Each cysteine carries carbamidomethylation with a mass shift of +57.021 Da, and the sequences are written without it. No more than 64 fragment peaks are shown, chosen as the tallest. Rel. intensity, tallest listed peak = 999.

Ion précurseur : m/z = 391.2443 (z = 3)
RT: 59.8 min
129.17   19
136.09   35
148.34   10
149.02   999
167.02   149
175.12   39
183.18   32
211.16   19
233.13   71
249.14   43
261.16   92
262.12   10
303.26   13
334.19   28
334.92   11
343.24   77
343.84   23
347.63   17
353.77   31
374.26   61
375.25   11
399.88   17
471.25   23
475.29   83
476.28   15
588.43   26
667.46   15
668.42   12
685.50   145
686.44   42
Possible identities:
  LPYIPLTAKR (99%)
Molecular formula: C56H94N14O13; Precursor mass error: -1.2 ppm; Matched intensity: 28%; Bond coverage: 5 of 9; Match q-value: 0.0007; Protein: Phosphomethylpyrimidine synthase (thiC, A0ABU5LMT7); Location: 313-322; Residues whose order the peaks leave open: L1-P2, Y3-I4, T7-K9
Assignments: y_1 at 175.12; y_4 at 475.29; y_5 at 588.43; y_6 at 685.50; y_6 2+ at 343.24; b_2 at 211.16; a_2 at 183.18; y_7-H2O 3+ or y_7-NH3 3+ at 261.16; immonium Y at 136.09; y_4 iso1 at 476.28; y_6 iso1 at 686.44

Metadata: Organisms in this study: Rhizobium sp. Leaf68 and Sphingomonas sp. Leaf257. The digest was prepared with trypsin. Run on Orbitrap Fusion, fragmented with HCD. The fragment scans are low resolution (about ±0.5 m/z).